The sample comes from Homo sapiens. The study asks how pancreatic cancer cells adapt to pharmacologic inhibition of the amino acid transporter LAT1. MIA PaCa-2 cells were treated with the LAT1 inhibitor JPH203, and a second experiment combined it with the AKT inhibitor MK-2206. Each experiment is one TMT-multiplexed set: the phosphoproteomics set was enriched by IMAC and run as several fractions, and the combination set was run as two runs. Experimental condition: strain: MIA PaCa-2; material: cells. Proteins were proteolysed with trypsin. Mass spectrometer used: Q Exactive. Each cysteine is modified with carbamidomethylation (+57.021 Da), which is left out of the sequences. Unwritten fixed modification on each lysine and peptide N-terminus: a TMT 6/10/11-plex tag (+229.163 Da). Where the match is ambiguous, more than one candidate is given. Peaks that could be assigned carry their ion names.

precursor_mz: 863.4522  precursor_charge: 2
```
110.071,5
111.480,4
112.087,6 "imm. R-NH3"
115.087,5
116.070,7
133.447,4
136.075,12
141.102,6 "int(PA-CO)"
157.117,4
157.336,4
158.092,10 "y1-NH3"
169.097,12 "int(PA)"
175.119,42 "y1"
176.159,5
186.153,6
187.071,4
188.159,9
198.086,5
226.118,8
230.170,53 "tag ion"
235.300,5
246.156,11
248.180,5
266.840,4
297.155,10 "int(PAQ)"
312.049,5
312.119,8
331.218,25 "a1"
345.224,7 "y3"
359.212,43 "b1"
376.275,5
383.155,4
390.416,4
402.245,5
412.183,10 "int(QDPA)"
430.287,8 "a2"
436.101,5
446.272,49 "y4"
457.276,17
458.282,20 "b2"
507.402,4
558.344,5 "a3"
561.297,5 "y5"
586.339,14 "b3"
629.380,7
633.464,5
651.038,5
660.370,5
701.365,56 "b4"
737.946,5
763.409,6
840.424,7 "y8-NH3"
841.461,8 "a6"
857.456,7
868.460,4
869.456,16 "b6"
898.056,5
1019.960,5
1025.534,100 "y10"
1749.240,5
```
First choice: EVQDPAPAQDTGLR
Estimated probability: 99%
PTMs: only the fixed ones; Chemical formula: C70[13C]4H121N20[15N]O26; Calculated mass: 1724.8896 Da; Share of listed intensity explained: 70%; Backbone bonds with an ion: 9 of 13; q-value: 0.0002; Protein's organism: Homo sapiens; Neutral mass: 1724.890 Da; Order taken from the database: P5-A6, P7-Q9, G12-L13